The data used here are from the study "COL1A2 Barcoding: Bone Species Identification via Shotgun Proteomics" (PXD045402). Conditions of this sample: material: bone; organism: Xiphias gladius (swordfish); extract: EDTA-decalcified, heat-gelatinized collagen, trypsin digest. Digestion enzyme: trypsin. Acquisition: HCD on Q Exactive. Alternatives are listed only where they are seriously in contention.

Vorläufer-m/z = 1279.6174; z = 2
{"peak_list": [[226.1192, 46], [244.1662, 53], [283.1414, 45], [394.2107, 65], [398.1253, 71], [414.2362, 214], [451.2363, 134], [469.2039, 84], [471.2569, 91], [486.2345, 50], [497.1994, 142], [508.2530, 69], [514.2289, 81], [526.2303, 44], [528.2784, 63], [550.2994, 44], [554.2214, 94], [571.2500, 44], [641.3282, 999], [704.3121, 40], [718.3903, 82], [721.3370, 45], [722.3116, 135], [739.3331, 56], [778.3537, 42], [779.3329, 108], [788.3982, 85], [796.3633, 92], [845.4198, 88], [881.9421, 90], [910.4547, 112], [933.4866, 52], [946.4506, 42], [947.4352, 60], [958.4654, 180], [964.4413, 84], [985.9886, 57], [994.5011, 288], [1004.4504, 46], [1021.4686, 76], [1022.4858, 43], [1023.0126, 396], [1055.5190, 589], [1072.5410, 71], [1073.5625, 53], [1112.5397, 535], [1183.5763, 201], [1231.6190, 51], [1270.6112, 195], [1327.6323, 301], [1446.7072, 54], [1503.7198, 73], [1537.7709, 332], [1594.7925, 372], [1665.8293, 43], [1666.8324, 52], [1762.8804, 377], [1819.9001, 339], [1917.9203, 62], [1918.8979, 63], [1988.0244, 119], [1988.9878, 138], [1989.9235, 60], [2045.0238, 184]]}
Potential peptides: unknown